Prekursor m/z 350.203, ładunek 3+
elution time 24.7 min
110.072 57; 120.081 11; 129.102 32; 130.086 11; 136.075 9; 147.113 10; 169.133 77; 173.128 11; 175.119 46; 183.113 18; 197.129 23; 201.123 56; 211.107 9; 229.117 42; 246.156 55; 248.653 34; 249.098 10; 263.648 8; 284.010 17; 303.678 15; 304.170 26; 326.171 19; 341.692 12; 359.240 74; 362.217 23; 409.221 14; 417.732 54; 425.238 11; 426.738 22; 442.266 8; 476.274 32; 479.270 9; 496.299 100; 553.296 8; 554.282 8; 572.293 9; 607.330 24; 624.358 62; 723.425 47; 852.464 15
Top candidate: PVEVQHLAR
Conf.: high
Runners-up: none
Calculated mass: 1047.5825 Da | Cleavages seen: 8 of 8 | From protein: Paired amphipathic helix protein Sin3b (SIN3B, O75182) | Protein positions: 981-989 | Taxon: Homo sapiens | Neutral mass: 1047.587 Da | Order not shown by the fragments: none
Assigned peaks: y_1 (175.12) | y_2 (246.16) | y_3 (359.24) | y_4 (496.30) | y_4++ (248.65) | y_5 (624.36) | y_6 (723.43) | y_6++ (362.22) | y_7 (852.46) | y_7++ (426.74) | y_8++ (476.27) | b_2 (197.13) | b_3 (326.17) | b_4 (425.24) | b_5 (553.30) | y_4-NH3 (479.27) | y_5-NH3 (607.33) | y_5-NH3++ (304.17) | y_7-H2O++ (417.73) | a_2 (169.13) | int(VE-CO) (201.12) | int(VE-H2O) (211.11) | int(VE) (229.12) | imm H (110.07)

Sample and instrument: Organism: Homo sapiens. The experiment used HCD for fragmentation.